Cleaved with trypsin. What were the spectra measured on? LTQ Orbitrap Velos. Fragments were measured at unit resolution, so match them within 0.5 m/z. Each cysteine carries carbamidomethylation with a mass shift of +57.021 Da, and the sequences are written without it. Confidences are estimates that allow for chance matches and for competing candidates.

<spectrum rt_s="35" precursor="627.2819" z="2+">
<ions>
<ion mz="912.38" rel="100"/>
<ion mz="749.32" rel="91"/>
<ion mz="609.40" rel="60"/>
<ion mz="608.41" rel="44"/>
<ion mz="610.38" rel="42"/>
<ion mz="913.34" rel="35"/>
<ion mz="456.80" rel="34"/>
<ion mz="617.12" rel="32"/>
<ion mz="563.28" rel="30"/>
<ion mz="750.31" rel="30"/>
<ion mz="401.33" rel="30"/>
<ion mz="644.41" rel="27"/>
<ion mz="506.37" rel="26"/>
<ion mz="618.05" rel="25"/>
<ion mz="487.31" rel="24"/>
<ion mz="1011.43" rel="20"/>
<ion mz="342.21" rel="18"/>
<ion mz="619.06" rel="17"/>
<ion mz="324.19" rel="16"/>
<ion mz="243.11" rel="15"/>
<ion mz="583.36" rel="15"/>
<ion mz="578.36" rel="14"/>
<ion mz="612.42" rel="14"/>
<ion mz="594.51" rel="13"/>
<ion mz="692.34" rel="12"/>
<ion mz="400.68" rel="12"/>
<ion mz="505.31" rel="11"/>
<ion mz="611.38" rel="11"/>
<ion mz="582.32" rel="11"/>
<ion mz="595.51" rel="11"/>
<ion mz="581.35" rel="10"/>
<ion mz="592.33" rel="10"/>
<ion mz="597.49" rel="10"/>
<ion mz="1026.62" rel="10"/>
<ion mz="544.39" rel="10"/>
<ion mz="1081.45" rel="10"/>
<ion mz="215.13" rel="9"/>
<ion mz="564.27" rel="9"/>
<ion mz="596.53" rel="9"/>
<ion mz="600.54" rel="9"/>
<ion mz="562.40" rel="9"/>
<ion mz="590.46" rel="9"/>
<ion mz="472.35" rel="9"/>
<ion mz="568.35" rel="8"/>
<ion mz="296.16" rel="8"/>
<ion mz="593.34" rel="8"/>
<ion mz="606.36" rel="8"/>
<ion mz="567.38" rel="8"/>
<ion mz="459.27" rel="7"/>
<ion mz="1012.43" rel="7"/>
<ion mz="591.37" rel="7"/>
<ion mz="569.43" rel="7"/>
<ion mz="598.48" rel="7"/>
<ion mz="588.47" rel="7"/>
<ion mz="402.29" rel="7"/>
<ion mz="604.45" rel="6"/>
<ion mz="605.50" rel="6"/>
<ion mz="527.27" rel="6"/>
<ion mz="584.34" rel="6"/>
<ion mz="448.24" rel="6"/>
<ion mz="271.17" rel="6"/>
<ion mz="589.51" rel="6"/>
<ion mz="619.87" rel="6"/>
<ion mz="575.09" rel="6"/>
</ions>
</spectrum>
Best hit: ELVYGEDDASR (confidence 99%)
Mods: none; Elemental formula: C52H80N14O22; Theoretical neutral mass: 1252.5572 Da; Precursor error: -6.3 ppm; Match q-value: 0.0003
Peak labels: 912.38 y8, 749.32 y7, 913.34 y8 isotope, 456.80 y8++, 563.28 y5, 750.31 y7 isotope, 506.37 y9++, 487.31 b4-H2O, 1011.43 y9, 342.21 b3, 324.19 b3-H2O, 243.11 b2, 692.34 y6, 505.31 b4, 544.39 b5-H2O, 215.13 a2, 564.27 y5 isotope, 562.40 b5, 1012.43 y9 isotope, 448.24 y4